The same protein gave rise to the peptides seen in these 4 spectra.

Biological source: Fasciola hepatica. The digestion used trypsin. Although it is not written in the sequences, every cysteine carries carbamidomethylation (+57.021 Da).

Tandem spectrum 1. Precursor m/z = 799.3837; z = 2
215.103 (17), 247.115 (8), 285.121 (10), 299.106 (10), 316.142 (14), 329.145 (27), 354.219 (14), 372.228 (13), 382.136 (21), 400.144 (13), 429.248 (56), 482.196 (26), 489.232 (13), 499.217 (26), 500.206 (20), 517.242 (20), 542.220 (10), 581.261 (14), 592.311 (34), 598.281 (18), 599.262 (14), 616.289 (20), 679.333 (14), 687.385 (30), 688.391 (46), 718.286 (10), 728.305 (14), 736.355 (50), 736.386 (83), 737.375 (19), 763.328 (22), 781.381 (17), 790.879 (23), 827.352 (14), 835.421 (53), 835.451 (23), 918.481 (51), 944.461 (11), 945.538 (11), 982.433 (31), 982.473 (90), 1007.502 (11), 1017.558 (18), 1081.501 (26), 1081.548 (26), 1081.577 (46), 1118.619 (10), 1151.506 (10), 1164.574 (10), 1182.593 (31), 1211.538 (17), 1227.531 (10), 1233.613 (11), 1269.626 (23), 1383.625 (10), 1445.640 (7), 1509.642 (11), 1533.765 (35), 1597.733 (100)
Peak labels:
* 372.228 = y3 +PQK
* 429.248 = y4 +G
* 592.311 = y5 +Y
* 679.333 = y6 +S
* 736.355 = y7 +G
* 835.421 = y8 +V
* 982.473 = y9 +M[Oxidation]
* 1081.548 = y10 +V
* 1182.593 = y11 +T
* 1269.626 = y12 +S
* 215.103 = b2 +VD
* 329.145 = b3 +N
* 616.289 = b6 +STV
* 763.328 = b7 +M[Oxidation]
* 1164.574 = y11-H2O
* 499.217 = b5-H2O
* 500.206 = b5-NH3
* 598.281 = b6-H2O
* 599.262 = b6-NH3
* 1151.506 = b11-H2O
* 790.879 = precursor-NH3²⁺
Proposed sequence: VDNSTVM[Oxidation]VGSYGPQK 99%

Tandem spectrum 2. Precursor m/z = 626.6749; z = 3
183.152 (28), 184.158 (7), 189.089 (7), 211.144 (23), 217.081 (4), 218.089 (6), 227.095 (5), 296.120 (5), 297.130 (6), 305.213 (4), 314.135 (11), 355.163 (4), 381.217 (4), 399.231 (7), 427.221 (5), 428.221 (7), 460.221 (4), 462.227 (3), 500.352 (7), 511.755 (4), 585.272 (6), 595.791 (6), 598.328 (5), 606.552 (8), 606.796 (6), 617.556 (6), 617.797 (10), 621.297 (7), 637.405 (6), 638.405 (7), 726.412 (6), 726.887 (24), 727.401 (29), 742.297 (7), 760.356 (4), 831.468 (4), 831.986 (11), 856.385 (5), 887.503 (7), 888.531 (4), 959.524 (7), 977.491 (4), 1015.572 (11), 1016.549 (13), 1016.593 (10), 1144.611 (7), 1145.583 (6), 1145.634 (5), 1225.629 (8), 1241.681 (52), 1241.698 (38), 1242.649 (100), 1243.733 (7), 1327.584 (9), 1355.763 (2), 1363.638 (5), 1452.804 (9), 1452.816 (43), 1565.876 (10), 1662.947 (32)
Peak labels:
* 500.352 = y4
* 637.405 = y5 +H
* 887.503 = y7 +SY
* 1015.572 = y9 +GA
* 1144.611 = y10 +E
* 1241.681 = y11 +P
* 726.412 = y13²⁺ +PI
* 831.468 = y15²⁺ +PI
* 217.081 = b2 +DT
* 314.135 = b3 +P
* 427.221 = b4 +I
* 296.120 = b3-H2O
* 189.089 = a2
Proposed sequence: DTPIPIPEGASYHILVR 99%

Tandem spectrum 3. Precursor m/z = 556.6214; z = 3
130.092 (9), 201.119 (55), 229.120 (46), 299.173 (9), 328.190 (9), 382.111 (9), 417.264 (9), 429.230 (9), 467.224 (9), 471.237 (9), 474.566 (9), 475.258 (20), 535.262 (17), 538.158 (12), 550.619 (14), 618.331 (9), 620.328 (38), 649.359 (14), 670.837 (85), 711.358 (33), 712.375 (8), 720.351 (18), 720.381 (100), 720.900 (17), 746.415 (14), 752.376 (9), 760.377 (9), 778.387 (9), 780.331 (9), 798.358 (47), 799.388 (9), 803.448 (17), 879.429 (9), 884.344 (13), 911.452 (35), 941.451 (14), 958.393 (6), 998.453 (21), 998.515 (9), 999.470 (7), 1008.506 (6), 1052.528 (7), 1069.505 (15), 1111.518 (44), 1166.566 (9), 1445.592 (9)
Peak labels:
* 649.359 = y5
* 778.387 = y6 +E
* 941.451 = y7 +Y
* 471.237 = y7²⁺
* 1069.505 = y8 +Q
* 535.262 = y8²⁺
* 670.837 = y11²⁺ +TGL
* 720.381 = y12²⁺ +V
* 229.120 = b2 +DI
* 328.190 = b3 +V
* 429.230 = b4 +T
* 760.377 = y6-H2O
* 711.358 = y12-H2O²⁺
* 550.619 = precursor-H2O³⁺
* 299.173 = internal GLQ
* 467.224 = internal EHTV
Proposed sequence: DIVTGLQYEHTVHR 99%

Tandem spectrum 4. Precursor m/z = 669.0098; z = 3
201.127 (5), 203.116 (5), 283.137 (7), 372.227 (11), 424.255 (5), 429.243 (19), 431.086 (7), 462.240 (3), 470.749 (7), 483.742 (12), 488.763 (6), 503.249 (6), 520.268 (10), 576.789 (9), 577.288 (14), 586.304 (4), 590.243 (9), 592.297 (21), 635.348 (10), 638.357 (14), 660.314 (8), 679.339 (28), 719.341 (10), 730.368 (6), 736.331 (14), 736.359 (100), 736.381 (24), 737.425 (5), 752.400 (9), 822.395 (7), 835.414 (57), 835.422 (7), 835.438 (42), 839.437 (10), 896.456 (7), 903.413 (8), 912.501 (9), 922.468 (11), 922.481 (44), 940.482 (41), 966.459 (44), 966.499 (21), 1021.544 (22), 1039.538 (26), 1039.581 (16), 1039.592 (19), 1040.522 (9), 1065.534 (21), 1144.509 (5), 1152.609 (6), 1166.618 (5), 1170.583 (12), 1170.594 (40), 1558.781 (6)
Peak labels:
* 372.227 = y3 +PQK
* 429.243 = y4 +G
* 679.339 = y6 +SY
* 736.359 = y7 +G
* 835.438 = y8 +V
* 966.459 = y9 +M
* 483.742 = y9²⁺
* 1065.534 = y10 +V
* 638.357 = b6
* 752.400 = b7 +N
* 839.437 = b8 +S
* 940.482 = b9 +T
* 470.749 = b9²⁺
* 1039.538 = b10 +V
* 1170.594 = b11 +M
* 719.341 = y7-NH3
* 822.395 = b8-NH3
* 922.468 = b9-H2O
* 462.240 = b9-NH3²⁺
* 1021.544 = b10-H2O
* 576.789 = b11-H2O²⁺
* 577.288 = b11-NH3²⁺
* 1558.781 = b15-H2O
* 283.137 = internal GPQ
Proposed sequence: GPIRVDNSTVMVGSYGPQK 99%

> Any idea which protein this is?
Rho GDP dissociation inhibitor (D915_009732, A0A2H1BV14).

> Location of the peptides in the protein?
DTPIPIPEGASYHILVR (91-107), DIVTGLQYEHTVHR (113-126), GPIRVDNSTVMVGSYGPQK (127-145), VDNSTVMVGSYGPQK (131-145).

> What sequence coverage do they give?
The coverage comes to 50 of 198 residues, or 25%.